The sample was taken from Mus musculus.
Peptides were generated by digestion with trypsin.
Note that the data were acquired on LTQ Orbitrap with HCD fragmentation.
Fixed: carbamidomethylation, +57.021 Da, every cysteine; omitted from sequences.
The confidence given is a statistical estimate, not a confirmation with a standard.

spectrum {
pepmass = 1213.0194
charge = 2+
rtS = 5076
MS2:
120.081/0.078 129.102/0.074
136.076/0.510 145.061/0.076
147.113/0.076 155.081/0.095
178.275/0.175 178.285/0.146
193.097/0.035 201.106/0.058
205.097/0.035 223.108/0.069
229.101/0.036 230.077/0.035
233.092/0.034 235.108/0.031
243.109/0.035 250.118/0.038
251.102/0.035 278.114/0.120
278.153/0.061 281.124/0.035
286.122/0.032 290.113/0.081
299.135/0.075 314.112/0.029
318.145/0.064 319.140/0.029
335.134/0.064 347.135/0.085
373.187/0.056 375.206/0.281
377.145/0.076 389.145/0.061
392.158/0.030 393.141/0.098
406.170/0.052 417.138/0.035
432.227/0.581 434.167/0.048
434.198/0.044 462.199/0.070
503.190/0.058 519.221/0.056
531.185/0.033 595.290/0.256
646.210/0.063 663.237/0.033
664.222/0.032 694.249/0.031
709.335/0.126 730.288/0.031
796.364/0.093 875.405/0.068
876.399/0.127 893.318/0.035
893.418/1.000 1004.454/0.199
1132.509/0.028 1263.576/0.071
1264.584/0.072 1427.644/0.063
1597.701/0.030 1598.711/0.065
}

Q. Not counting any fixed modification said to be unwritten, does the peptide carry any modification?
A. None to report.

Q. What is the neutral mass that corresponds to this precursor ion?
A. Mass (neutral) 2424.024 Da, computed as (m/z − 1.00728) × 2.

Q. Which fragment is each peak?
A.
147.113	y1 +K
278.153	y2 +M
375.206	y3 +P
432.227	y4 +G
595.290	y5 +Y
709.335	y6 +N
796.364	y7 +S
893.418	y8 +P
1263.576	y11 +NQQ
1597.701	y14 +GNY
145.061	b2 +GS
129.102	y1-H2O
875.405	y8-H2O
876.399	y8-NH3
1004.454	y9-NH3
1132.509	y10-NH3
434.167	b5-H2O
663.237	b7-H2O
664.222	b7-NH3
155.081	int. GP
201.106	int. PM-CO
205.097	int. FG
223.108	int. SY-CO
229.101	int. PM
230.077	int. ND
233.092	int. SY-H2O
243.109	int. NQ
250.118	int. YN-CO
251.102	int. SY
278.114	int. YN
281.124	int. PSN-H2O
286.122	int. GPM
299.135	int. PSN
318.145	int. YGP
319.140	int. FGN
335.134	int. GNY
377.145	int. NDF
392.158	int. NYN
393.141	int. YND
406.170	int. YNQ
462.199	int. PSNY
519.221	int. PSNYG
120.081	immonium F
136.076	immonium Y
1264.584	y11 iso1

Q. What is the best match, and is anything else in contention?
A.
#1 GSGSYNDFGNYNQQPSNYGPMK (prob. 90%)